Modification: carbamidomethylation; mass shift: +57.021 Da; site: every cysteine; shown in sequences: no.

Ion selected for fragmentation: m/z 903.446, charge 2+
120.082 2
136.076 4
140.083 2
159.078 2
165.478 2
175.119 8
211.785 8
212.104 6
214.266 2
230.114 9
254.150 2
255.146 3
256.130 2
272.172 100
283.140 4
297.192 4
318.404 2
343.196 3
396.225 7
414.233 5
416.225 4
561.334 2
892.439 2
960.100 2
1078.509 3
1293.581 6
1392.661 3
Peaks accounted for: 272.17 y2, 230.11 b3, 175.12 y1, 396.23 b5-H2O, 1293.58 y12, 212.10 b3-H2O, 414.23 b5, 343.20 b4, 1392.66 y13, 255.15 y2-NH3, 1078.51 y9, 159.08 internal-GT, 892.44 y7, 120.08 immonium F
Proposed sequence: AGTLAVGSAADVCVFDPR
How sure: 0.90
Alternative assignments: none close
Formula: C77H124N22O26S | Calculated monoisotopic mass: 1804.8778 Da | Cleavages seen: 8 of 17 | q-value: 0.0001 | Precursor neutral mass: 1804.877 Da | Order not shown by the fragments: A1-T3, G7-A9, A10-D11, V12-D16

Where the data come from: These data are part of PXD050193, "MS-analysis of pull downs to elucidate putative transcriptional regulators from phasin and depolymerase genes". Species sampled: Cupriavidus necator H16. Sample conditions: strain: Re2058/pCB113 (derived from H16); material: promoter pull-down eluate from crude protein extract; medium: mineral salts medium with canola oil and urea; treatment: promoter DNA pull-down. Digest: trypsin. The peptides were measured on Q Exactive HF. Multiply charged fragments may be listed at their singly charged m/z, since the data were charge-deconvoluted.